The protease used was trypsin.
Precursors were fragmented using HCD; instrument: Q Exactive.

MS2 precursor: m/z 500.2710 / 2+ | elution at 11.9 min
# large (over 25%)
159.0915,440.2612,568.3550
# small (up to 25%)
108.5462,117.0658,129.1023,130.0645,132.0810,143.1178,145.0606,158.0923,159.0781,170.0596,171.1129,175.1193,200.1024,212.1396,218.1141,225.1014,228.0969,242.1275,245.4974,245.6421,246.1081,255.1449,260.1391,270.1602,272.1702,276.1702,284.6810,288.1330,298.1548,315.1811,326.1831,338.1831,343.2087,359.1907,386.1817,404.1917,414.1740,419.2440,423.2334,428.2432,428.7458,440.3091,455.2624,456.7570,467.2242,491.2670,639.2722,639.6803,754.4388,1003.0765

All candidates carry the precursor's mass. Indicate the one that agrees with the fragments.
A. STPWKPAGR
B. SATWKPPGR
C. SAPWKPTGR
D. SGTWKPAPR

D; SGTWKPAPR. b and y ions that find a matching peak: 2 for A, 3 for B, 3 for C and 11 for D.

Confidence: 99%
Fragment matches: 117.07: a2, 145.06: b2, 158.09: y1-NH3, 159.08: internal GT, 159.09: W immonium, 175.12: y1, 218.11: a3, 228.10: b3-H2O, 246.11: b3, 255.14: y2-NH3, 260.14: internal TW-CO, 272.17: y2, 276.17: y5-NH3++, 284.68: y5++, 288.13: internal TW, 315.18: internal WK, 326.18: y3-NH3, 343.21: y3, 414.17: b4-H2O, 419.24: y7-H2O++, 423.23: y4-NH3, 428.24: y7++, 428.75: y7++ 13C, 440.26: y4, 456.76: y8++, 491.27: precursor-H2O++, 568.36: y5, 754.44: y6